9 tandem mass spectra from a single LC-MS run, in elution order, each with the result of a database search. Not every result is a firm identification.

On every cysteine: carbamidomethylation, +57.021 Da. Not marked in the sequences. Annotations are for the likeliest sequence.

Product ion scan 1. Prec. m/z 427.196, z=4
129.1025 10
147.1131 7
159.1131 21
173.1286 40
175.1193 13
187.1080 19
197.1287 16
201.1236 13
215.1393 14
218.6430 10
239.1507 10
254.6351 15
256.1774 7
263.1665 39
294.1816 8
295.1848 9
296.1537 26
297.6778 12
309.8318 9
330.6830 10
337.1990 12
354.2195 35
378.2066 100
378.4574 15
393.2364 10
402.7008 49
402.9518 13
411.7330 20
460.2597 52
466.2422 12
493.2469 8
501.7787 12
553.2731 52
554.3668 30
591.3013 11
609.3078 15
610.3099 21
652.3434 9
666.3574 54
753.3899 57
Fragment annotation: y_1 = 175.1193; y_4²⁺ = 263.1665; b_2 = 256.1774; b_3 = 393.2364; b_4²⁺ = 254.6351; y_5-H3PO4²⁺ = 297.6778; y_6-H3PO4²⁺ = 354.2195; y_7-H3PO4²⁺ = 411.7330; y_8-H3PO4²⁺ = 460.2597; b_2-NH3 = 239.1507; b_5-H3PO4 = 591.3013; b_5-H3PO4²⁺ = 296.1537; precursor-H3PO4⁴⁺ = 402.7008; precursor-H3PO4⁴⁺ isotope = 402.9518
Call: VRHDT[Phospho]PDLS[Phospho]PPRR (confident)
Formula: C65H110N24O26P2
Cleavages seen: 5 of 12
Protein match: BUD13 homolog (Bud13, Q8R149)

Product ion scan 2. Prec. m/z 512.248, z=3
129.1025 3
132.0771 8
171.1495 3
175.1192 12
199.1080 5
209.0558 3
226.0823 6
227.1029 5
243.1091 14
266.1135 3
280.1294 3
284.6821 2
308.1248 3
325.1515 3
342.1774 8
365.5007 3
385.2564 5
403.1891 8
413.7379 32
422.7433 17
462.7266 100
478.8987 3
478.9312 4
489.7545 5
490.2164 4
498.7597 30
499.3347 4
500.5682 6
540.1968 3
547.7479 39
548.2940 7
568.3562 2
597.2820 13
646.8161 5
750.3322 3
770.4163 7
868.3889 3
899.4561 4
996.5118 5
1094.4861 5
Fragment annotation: y_1 = 175.1192; y_4 = 499.3347; y_7 = 868.3889; y_9 = 1094.4861; y_9²⁺ = 547.7479; y_10²⁺ = 597.2820; y_11²⁺ = 646.8161; b_2 = 243.1091; b_3 = 342.1774; y_3-NH3 = 385.2564; y_5-H3PO4 = 568.3562; y_5-H3PO4²⁺ = 284.6821; y_7-H3PO4 = 770.4163; y_8-H3PO4 = 899.4561; y_8-H2O²⁺ = 490.2164; y_9-H3PO4 = 996.5118; y_9-H3PO4²⁺ = 498.7597; y_10-H3PO4²⁺ = 548.2940; b_2-NH3 = 226.0823; b_3-NH3 = 325.1515; int PE-CO = 199.1080; int PE = 227.1029
Call: NQVVPESDS[Phospho]PVKR (confident)
Formula: C61H104N19O25P
Cleavages seen: 6 of 12
Protein match: DNA ligase 1 (Lig1, P37913)

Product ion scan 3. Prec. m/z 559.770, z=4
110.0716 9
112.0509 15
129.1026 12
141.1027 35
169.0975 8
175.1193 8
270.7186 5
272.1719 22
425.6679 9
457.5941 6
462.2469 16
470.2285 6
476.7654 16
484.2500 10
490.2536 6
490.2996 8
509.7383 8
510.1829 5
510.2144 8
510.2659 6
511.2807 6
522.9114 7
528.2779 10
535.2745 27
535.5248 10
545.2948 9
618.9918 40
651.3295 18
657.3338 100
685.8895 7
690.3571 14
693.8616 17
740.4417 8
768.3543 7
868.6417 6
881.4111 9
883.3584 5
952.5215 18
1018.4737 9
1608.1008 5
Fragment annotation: y_1 = 175.1193; y_4 = 490.2996; y_6 = 740.4417; y_8 = 952.5215; y_8²⁺ = 476.7654; y_9²⁺ = 545.2948; y_12²⁺ = 693.8616; y_16³⁺ = 618.9918; y_17³⁺ = 657.3338; y_18³⁺ = 690.3571; b_2-H3PO4 = 169.0975; b_14-H3PO4²⁺ = 768.3543; precursor-H3PO4⁴⁺ = 535.2745; immonium H = 110.0716; precursor-H3PO4⁴⁺ isotope = 535.5248
Call: S[Phospho]VDSRPQPAEHPDHLTITR (probable) / SVDS[Phospho]RPQPAEHPDHLTITR (unlikely)
Positional isomers that this scan does not fully resolve.
Formula: C91H147N30O34P
Cleavages seen: 9 of 18
Protein match: Centrosomal protein of 170 kDa (Cep170, Q6A065)

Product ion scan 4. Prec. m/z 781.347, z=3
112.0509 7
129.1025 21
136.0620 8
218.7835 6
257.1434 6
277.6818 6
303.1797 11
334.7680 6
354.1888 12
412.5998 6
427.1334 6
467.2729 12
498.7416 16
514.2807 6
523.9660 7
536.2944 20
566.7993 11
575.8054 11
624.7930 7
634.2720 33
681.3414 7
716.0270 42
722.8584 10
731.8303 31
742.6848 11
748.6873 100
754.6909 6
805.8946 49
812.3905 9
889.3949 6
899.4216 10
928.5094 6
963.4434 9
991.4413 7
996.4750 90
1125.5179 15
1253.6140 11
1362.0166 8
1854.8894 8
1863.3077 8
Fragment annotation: y_7 = 812.3905; y_8 = 899.4216; y_9 = 996.4750; y_9²⁺ = 498.7416; y_10 = 1125.5179; y_11 = 1253.6140; y_14²⁺ = 805.8946; y_15²⁺ = 889.3949; b_3-H3PO4 = 354.1888; b_4-H3PO4 = 467.2729; b_5-H3PO4 = 634.2720; b_8-H3PO4 = 991.4413; b_10-H3PO4²⁺ = 624.7930; precursor-H3PO4³⁺ = 748.6873
Call: RQS[Phospho]IS[Phospho]PPYKEPSAYQSSTR (probable)
Formula: C94H150N28O38P2
Cleavages seen: 7 of 18
Protein match: Cyclin-dependent kinase 12 (Cdk12, Q14AX6)

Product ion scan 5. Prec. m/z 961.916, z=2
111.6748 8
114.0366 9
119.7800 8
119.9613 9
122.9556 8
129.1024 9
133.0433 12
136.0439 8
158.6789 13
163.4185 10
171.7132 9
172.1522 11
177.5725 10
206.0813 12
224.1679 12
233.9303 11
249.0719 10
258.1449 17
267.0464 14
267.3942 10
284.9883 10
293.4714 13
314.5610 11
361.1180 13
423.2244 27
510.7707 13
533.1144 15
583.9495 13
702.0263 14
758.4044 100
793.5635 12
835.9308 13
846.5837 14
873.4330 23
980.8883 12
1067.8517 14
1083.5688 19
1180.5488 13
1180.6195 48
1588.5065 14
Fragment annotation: y_7 = 758.4044; y_8 = 873.4330; y_10 = 1083.5688; y_11 = 1180.6195; b_3 = 361.1180; y_1-H2O = 129.1024; y_2-H2O = 258.1449; int PPLD = 423.2244; immonium C(cam) = 133.0433
Call: AECSQS[Phospho]PPLDPGTQVEK (likely) / AECS[Phospho]QSPPLDPGTQVEK (unlikely)
Positional isomers that this scan does not fully resolve.
Protein match: Rho GTPase-activating protein 31 (Arhgap31, A6X8Z5)

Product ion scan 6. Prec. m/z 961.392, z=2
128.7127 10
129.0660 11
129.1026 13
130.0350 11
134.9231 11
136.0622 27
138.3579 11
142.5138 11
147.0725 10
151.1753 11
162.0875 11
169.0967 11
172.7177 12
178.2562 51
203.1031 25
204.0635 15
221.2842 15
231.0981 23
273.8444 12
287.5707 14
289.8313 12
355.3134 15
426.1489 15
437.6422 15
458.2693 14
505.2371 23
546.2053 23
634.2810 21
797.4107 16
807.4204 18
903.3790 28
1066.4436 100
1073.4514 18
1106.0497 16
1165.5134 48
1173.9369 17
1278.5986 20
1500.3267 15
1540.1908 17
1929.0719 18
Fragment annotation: y_4 = 505.2371; y_5 = 634.2810; b_2 = 231.0981; b_5 = 546.2053; y_8-H3PO4 = 903.3790; y_9-H3PO4 = 1066.4436; y_10-H3PO4 = 1165.5134; y_11-H3PO4 = 1278.5986; a_2 = 203.1031
Call: TEEGEIVYS[Phospho]AEESENR (probable)
Formula: C75H117N20O37P
Cleavages seen: 4 of 15
Protein match: Heterogeneous nuclear ribonucleoprotein L-like (Hnrnpll, Q921F4)

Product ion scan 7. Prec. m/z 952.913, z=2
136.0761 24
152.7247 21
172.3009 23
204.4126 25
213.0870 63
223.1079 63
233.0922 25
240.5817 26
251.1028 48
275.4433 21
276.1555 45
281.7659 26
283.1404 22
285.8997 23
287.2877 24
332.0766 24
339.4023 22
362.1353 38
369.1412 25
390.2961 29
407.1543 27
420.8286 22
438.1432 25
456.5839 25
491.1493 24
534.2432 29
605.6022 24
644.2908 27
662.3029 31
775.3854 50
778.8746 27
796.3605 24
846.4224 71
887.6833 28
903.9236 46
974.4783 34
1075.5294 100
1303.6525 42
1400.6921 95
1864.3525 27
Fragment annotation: y_2 = 276.1555; y_4 = 534.2432; y_5 = 662.3029; y_6 = 775.3854; y_7 = 846.4224; y_8 = 974.4783; y_9 = 1075.5294; y_11 = 1303.6525; y_12 = 1400.6921; b_2 = 251.1028; y_5-H2O = 644.2908; y_14-H3PO4²⁺ = 778.8746; b_2-H2O = 233.0922; b_4-H3PO4 = 407.1543; a_2 = 223.1079; precursor-H3PO4²⁺ = 903.9236; int PD = 213.0870; immonium Y = 136.0761
Call: SYSS[Phospho]PDITQALQEEEK (likely) / SYS[Phospho]SPDITQALQEEEK (unlikely)
Positional isomers that this scan does not fully resolve.
Protein match: Ubiquitin carboxyl-terminal hydrolase 8 (Usp8, Q80U87)

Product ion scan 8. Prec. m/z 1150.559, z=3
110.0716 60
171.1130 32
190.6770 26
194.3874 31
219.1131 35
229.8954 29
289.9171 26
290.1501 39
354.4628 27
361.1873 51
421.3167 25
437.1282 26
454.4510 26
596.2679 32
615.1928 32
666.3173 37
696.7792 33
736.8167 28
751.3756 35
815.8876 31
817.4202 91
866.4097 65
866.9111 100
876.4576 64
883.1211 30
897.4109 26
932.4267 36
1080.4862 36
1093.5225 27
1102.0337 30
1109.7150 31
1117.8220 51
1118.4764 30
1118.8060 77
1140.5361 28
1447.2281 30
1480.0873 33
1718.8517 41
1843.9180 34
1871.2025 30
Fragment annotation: y_7 = 876.4576; y_16²⁺ = 866.4097; b_2 = 219.1131; b_3 = 290.1501; b_4 = 361.1873; b_17 = 1718.8517; y_16-H3PO4²⁺ = 817.4202; int PPENSA = 596.2679; immonium H = 110.0716; y_16²⁺ isotope = 866.9111
Call: AFAAVPTVHPPENSATQPPTPGPAAS[Phospho]PEQLSFR (possible)

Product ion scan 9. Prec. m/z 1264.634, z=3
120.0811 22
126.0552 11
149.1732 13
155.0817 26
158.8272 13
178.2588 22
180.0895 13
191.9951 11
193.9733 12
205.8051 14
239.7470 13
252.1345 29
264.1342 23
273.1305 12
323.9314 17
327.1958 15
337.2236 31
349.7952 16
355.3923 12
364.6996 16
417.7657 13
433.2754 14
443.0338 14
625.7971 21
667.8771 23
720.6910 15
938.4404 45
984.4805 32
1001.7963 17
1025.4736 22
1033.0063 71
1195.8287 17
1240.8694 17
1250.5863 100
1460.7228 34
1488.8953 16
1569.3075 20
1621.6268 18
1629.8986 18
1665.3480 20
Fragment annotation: y_7 = 938.4404; y_8 = 1025.4736; y_10 = 1250.5863; y_10²⁺ = 625.7971; y_12 = 1460.7228; y_17²⁺ = 984.4805; y_18²⁺ = 1033.0063; b_2 = 155.0817; b_3 = 252.1345; y_31-H3PO4²⁺ = 1665.3480; b_17-H3PO4 = 1629.8986
Call: GPPLPPPPPLPQSLTAS[Phospho]PPPSPEPLPQSPLETCYR (possible) / GPPLPPPPPLPQS[Phospho]LTASPPPSPEPLPQSPLETCYR (unlikely) / GPPLPPPPPLPQSLT[Phospho]ASPPPSPEPLPQSPLETCYR (unlikely)
Positional isomers that this scan does not fully resolve.
Protein match: N-alpha-acetyltransferase 80 (Naa80, Q9R123)

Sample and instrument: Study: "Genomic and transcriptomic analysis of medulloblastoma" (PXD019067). Species of origin: Mus musculus. The study asks how loss of the nuclear-envelope phosphatase CTDNEP1 drives MYC-amplified medulloblastoma. Label-free phosphoproteomics compared primary cerebellar neural progenitor cells from Ctdnep1 conditional knockout mice with control mice to find candidate CTDNEP1 substrates. Proteins were cut into peptides with trypsin. Which instrument? LTQ Orbitrap Elite.